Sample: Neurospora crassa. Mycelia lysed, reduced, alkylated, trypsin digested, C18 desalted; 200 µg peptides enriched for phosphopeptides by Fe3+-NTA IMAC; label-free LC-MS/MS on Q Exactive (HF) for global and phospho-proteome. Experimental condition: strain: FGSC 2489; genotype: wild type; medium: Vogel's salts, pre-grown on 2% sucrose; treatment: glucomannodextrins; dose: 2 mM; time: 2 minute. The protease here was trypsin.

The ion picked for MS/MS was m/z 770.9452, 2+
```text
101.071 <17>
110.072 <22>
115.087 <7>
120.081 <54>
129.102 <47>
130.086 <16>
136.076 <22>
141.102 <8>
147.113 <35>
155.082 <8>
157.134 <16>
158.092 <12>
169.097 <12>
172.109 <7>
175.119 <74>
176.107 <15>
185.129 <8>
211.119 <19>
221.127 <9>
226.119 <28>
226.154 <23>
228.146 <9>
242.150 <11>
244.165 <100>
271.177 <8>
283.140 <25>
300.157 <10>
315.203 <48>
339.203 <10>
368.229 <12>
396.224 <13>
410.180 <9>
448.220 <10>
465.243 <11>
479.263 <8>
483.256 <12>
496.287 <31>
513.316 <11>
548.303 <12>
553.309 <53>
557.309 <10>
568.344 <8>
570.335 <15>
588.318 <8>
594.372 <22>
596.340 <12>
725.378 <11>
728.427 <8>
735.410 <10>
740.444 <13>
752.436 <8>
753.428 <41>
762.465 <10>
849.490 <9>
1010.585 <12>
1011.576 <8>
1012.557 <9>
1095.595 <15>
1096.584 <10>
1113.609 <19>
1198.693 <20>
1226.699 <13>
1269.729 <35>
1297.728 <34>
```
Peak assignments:
129.102	y1-H2O+
130.086	y1-NH3+
136.076	imm Y
147.113	y1+
211.119	b2-NH3+
226.154	y2-H2O+
228.146	b2+
244.165	y2+
315.203	y3+
339.203	int GLPA
548.303	b11-H2O++
557.309	b11++
594.372	b6+
762.465	b8+
849.490	b9+
1012.557	b10+
1095.595	b11-H2O+
1096.584	b11-NH3+
1113.609	b11+
1198.693	y12-H2O+
1226.699	b12+
1269.729	a13+
1297.728	b13+
Top candidate: ARPVGLPASYTIAPK
Confidence: 99%
Formula: C71H117N19O19 | Theoretical neutral mass: 1539.8773 Da | Intensity explained: 45% | Bond coverage: 9 of 14 | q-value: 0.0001 | Protein's organism: Neurospora crassa